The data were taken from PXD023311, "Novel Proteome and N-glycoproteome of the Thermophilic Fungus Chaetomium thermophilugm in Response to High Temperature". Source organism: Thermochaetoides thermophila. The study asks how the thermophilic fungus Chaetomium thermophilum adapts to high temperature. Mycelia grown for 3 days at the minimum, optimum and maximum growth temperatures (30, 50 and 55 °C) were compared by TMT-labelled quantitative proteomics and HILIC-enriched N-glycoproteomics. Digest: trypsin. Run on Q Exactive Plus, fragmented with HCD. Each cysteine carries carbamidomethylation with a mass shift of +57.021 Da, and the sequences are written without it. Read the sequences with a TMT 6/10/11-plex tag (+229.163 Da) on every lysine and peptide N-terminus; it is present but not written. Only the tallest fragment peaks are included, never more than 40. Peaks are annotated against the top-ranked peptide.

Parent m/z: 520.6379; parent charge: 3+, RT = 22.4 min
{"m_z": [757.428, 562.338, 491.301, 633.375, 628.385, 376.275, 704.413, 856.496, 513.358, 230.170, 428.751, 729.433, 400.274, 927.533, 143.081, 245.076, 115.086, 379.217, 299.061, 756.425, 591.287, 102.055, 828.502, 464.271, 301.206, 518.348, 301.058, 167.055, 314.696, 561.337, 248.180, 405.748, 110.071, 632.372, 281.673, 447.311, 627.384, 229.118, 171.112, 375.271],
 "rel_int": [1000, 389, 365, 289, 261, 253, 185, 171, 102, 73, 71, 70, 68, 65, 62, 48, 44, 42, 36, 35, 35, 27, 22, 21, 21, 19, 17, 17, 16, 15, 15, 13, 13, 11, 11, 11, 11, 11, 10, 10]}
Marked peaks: y1 376.28, y2 491.30, y3 562.34, y3²⁺ 281.67, y4 633.38, y5 704.41, b1 301.21, b2 400.27, b3 513.36, b4 628.39, b5 757.43, b6 856.50, b7 927.53, a5 729.43, a6 828.50, int(AA-CO) 115.09, int(AA) 143.08, int(VA) 171.11, int(ID) 229.12, int(DE) 245.08, imm E 102.06, tag ion 230.17
Sequence: AVIDEVAAADK (secure)
Modified residues: only the fixed ones | Calculated monoisotopic mass: 1558.8972 Da | Share of listed intensity explained: 90% | Bonds covered: 10 of 10 | Protein match: Probable Xaa-Pro aminopeptidase P (CTHT_0022480, G0S4E0) | Location: 451-461 | Precursor neutral mass: 1558.892 Da